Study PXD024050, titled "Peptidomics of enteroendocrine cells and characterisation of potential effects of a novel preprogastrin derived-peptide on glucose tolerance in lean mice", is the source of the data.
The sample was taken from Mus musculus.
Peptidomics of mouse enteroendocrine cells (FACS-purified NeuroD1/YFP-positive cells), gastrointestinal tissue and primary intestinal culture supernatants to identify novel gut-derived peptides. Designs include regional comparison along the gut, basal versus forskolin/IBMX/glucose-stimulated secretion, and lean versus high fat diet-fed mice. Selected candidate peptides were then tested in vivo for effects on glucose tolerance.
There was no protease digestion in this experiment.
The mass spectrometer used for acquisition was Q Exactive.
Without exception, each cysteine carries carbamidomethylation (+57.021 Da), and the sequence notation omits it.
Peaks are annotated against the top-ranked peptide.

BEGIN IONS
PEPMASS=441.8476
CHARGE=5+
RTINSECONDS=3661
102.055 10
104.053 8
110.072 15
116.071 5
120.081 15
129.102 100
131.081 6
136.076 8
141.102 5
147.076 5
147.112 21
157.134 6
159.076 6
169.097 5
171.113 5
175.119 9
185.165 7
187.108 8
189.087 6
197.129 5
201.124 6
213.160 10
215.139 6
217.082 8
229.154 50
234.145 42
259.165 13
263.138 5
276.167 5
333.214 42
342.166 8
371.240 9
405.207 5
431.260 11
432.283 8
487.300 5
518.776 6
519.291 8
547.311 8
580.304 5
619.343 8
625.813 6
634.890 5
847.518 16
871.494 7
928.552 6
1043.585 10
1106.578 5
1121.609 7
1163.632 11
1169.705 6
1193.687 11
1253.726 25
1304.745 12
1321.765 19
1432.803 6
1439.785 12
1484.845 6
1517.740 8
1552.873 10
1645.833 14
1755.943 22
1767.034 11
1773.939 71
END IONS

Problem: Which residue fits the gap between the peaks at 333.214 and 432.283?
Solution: The two peaks differ by 99.069; this matches valine (V), residue mass 99.068.

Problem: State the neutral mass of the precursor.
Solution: The value is 2204.202 Da, the product of (m/z − 1.00728) and 5.

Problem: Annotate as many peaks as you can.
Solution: y(1) at 147.112, y(2) at 234.145, y(3) at 333.214, y(4) at 432.283, y(5) at 547.311, b(2)^2 at 129.102, b(7) at 871.494, b(10) at 1169.705, b(11)^2 at 634.890, b(13) at 1484.845, b(16) at 1773.939, b(16)-H2O at 1755.943, int(VS-H2O) at 169.097, int(LV-CO) at 185.165, int(VS) at 187.108, int(SE-CO) at 189.087, int(LV) at 213.160, int(SE) at 217.082, imm. E at 102.055

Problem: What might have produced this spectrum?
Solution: KKIETRDGKLVSESSDVVSK (secure)

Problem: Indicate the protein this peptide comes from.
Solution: Keratin, type II cytoskeletal 8 (Krt8, P11679), residues 471 to 490.

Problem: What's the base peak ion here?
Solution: Ion: b(2)^2. m/z: 129.102. Corresponds to the first 2 residues (KK), charge 2+.

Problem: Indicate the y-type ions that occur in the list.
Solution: y1, y2, y3, y4 and y5.